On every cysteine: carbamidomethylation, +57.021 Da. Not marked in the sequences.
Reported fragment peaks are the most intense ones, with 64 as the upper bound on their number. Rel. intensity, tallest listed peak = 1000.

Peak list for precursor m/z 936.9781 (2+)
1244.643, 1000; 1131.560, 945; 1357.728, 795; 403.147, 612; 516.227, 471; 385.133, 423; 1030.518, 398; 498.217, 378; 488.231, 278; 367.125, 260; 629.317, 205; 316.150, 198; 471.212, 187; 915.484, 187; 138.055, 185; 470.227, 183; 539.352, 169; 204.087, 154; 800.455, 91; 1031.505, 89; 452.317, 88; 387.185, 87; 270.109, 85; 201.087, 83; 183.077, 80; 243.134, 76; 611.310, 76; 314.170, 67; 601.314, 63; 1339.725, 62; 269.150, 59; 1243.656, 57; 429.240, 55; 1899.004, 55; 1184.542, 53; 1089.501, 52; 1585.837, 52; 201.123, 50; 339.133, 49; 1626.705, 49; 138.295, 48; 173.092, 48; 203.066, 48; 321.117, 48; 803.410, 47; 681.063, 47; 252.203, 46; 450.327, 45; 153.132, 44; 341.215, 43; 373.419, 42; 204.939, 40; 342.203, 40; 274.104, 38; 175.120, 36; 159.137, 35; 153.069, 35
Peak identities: 153.132 [y1 +K[+6.0201]] | 252.203 [y2 +V] | 452.317 [y4 +SI] | 539.352 [y5 +S] | 800.455 [y7 +NF] | 915.484 [y8 +D] | 1030.518 [y9 +D] | 1131.560 [y10 +T] | 1244.643 [y11 +L] | 1357.728 [y12 +I] | 1585.837 [y14 +DI] | 201.087 [b2 +EA] | 403.147 [b4 +SD] | 516.227 [b5 +I] | 629.317 [b6 +I] | 1339.725 [y12-H2O] | 183.077 [b2-H2O] | 270.109 [b3-H2O] | 385.133 [b4-H2O] | 498.217 [b5-H2O] | 611.310 [b6-H2O] | 173.092 [a2] | 488.231 [a5] | 601.314 [a6] | 201.123 [internal-SI] | 203.066 [internal-SD] | 274.104 [internal-ASD] | 316.150 [internal-SDI] | 342.203 [internal-DII] | 387.185 [internal-ASDI]
Candidates:
  EASDIILTDDNFSSIVK[+6.0201] 99%
Modified residues: a heavy SILAC label on K17; Elemental formula: C75[13C]6H131N19O31; Precursor error: -2.3 ppm; Precursor neutral mass: 1871.942 Da

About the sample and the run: Biological source: Mus musculus. Cleaved with trypsin. MS instrument: Q Exactive | fragmentation: HCD.